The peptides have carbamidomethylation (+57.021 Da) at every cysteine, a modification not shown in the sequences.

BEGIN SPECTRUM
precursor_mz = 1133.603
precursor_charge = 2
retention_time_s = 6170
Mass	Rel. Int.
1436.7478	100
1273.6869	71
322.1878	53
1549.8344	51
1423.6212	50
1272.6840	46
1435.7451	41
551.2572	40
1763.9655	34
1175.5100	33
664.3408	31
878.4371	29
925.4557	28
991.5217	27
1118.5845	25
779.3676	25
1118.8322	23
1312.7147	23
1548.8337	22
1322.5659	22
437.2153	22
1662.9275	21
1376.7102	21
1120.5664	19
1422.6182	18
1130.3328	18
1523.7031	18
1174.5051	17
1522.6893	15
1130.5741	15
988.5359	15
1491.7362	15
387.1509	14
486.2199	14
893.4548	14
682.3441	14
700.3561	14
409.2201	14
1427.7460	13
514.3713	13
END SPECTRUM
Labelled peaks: 1273.6869: y11 isotope; 1272.6840: y11; 1435.7451: y12; 1548.8337: y13; 988.5359: y8; 1491.7362: b14-NH3; 387.1509: b4-H2O; 486.2199: b5-H2O; 700.3561: b7-H2O; 514.3713: y4
Possible sequences:
- DTTSVTLLYGNLTEEDILLR, probability 90%
PTMs: none; Elemental formula: C99H164N24O36; Calculated mass: 2265.1740 Da; Backbone bonds with an ion: 5 of 19; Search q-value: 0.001; Protein: NADH-cytochrome b5 reductase (CHLRE_03g145547v5, A0A2K3DVA5); Protein positions: 186-205; Species: Chlamydomonas reinhardtii; Residues the ladder does not order: D1-L7, G10-L12, T13-D16, I17-R20

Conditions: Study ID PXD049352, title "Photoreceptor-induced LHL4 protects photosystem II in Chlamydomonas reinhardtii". This sample is of Chlamydomonas reinhardtii origin. Digestion was done with trypsin. Which instrument? Orbitrap Exploris 480.